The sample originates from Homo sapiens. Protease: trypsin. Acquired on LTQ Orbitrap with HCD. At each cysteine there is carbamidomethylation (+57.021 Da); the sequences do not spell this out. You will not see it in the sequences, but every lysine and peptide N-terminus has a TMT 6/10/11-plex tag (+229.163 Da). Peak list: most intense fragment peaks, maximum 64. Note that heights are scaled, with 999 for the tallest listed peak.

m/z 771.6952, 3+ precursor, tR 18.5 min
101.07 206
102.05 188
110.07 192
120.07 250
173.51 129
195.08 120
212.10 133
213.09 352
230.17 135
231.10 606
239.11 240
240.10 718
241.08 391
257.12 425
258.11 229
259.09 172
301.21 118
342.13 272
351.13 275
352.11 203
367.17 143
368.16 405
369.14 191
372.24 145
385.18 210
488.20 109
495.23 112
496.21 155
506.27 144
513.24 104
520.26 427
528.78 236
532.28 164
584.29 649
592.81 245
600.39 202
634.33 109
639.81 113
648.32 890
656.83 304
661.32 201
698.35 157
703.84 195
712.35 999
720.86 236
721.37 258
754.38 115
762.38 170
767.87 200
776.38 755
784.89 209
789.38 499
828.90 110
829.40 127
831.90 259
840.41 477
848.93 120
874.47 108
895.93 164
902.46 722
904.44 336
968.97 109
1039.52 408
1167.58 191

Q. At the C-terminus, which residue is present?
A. Residue: threonine (T).

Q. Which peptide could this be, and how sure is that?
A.
  AACEQLHQQQQQQQEET, probability 0.99

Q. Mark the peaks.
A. Imm-Q = 101.07 | y1-H2O = 102.05 | Imm-H = 110.07 | y1 = 120.07 | tag ion = 230.17 | y2-H2O = 231.10 | int(EQ-H2O) = 240.10 | int(EE-H2O) = 241.08 | int(QQ) = 257.12 | int(EQ) = 258.11 | int(EE) = 259.09 | b1 = 301.21 | b2 = 372.24 | int(QQQ) = 385.18 | y4-H2O = 488.20 | int(QQQQ) = 513.24 | b7++ = 520.26 | b3 = 532.28 | b8++ = 584.29 | b9-NH3++ = 639.81 | b9++ = 648.32 | b4 = 661.32 | b10-NH3++ = 703.84 | b10++ = 712.35 | b11-NH3++ = 767.87 | b11++ = 776.38 | b5 = 789.38 | b12-NH3++ = 831.90 | b12++ = 840.41 | a6 = 874.47 | b13-NH3++ = 895.93 | b6 = 902.46 | b13++ = 904.44 | b7 = 1039.52 | b8 = 1167.58